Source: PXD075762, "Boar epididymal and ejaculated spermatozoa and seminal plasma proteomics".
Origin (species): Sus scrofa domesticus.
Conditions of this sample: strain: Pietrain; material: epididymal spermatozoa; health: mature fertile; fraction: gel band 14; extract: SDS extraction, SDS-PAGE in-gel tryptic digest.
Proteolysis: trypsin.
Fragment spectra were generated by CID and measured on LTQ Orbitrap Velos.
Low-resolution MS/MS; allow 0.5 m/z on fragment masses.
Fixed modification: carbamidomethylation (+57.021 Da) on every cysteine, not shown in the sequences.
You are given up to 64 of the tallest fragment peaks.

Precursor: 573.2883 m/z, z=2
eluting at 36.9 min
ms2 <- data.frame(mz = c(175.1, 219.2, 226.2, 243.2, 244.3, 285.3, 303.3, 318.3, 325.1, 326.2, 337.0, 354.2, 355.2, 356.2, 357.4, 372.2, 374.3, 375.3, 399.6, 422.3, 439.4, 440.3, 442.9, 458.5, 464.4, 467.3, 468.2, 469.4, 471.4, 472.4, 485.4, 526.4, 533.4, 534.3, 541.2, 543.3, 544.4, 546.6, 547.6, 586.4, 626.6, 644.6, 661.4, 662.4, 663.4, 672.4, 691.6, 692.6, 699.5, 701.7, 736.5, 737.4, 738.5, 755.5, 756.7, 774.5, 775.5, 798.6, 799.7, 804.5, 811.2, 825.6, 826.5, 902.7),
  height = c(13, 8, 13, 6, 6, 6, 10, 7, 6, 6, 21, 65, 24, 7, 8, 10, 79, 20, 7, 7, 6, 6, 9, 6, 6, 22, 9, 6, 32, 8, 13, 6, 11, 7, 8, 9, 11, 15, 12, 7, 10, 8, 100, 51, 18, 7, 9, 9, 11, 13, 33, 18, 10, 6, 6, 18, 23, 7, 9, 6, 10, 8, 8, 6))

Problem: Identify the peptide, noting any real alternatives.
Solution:
#1 ENQLTWAQR (prob. 0.99)

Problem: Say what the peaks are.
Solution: 175.1 y(1) | 303.3 y(2) | 374.3 y(3) | 661.4 y(5) | 774.5 y(6) | 902.7 y(7) | 372.2 b(3) | 485.4 b(4) | 586.4 b(5) | 285.3 y(2)-H2O | 543.3 y(4)-NH3 | 226.2 b(2)-H2O | 354.2 b(3)-H2O | 467.3 b(4)-H2O | 755.5 b(6)-NH3 | 826.5 b(7)-NH3 | 375.3 y(3) isotope | 468.2 b(4)-H2O isotope | 662.4 y(5) isotope

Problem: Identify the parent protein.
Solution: maleylacetoacetate isomerase (GSTZ1, A0A8D1MYG3), residues 156 to 164.